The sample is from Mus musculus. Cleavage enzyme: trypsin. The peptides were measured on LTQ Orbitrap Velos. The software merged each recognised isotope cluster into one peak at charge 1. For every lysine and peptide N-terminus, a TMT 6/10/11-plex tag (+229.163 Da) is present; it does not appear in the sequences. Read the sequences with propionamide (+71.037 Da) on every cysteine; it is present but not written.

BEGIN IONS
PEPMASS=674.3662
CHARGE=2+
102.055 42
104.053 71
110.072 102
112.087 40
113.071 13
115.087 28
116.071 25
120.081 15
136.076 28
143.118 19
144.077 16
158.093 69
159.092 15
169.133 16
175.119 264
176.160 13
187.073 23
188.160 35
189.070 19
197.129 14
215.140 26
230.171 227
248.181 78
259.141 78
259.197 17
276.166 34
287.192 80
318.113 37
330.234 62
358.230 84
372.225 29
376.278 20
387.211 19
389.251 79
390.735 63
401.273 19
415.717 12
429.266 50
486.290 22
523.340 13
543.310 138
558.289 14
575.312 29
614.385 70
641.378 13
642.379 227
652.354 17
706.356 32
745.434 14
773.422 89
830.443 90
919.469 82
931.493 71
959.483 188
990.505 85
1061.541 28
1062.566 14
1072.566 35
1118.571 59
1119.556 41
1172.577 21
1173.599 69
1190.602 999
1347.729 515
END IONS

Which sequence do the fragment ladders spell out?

The precursor is at m/z 674.3662, its charge is 2+, and its neutral mass is 1346.718 Da.

From the C-terminus, the y series, with water plus one proton (19.018) as its origin:
y1 175.119: +156.101 = R
y2 276.166: +101.047 = T
y3 389.251: +113.085 = L/I
y? 575.312: +186.061 = a gap that could be W, or A + D, or E + G
y? 706.356: +131.044 = M
y? 919.469: +213.113 = a gap that could be G + R, or N + V
y? 990.505: +71.036 = A
y? 1061.541: +71.036 = A
Difference between MH+ and the last y ion: 286.18 = G with the terminal +229.16

b series read N-terminus first; origin at a proton (1.007):
b1 287.192: +286.185 = G with the terminal +229.16
b2 358.230: +71.038 = A
b3 429.266: +71.036 = A
b4 486.290: +57.024 = G
b5 543.310: +57.020 = G
b6 642.379: +99.069 = V
b7 773.422: +131.043 = M
b8 830.443: +57.021 = G
b9 959.483: +129.040 = E
b10 1072.566: +113.083 = L/I
Difference between MH+ less water and the last b ion: 257.15 = a gap that could be R + T

The assignment is GAAGGVMGELTR, and calculation gives its mass as 1346.718 Da. The steps do not tell L from I, so the letters chosen there are not shown by the ladders.

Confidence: very high
Identified fragments: 102.06 (immonium E), 104.05 (immonium M), 112.09 (immonium R-NH3), 158.09 (y1-NH3), 175.12 (y1), 187.07 (int. GE), 189.07 (int. MG), 197.13 (int. LT-H2O), 215.14 (int. LT), 230.17 (tag ion), 259.14 (y2-NH3), 259.20 (a1), 276.17 (y2), 287.19 (b1), 318.11 (int. MGE), 330.23 (a2), 358.23 (b2), 372.23 (y3-NH3), 389.25 (y3), 401.27 (a3), 429.27 (b3), 486.29 (b4), 543.31 (b5), 558.29 (y5-NH3), 575.31 (y5), 614.39 (a6), 642.38 (b6), 706.36 (y6), 773.42 (b7), 830.44 (b8), 919.47 (y9), 931.49 (a9), 959.48 (b9), 990.51 (y10), 1061.54 (y11), 1072.57 (b10), 1347.73 (precursor)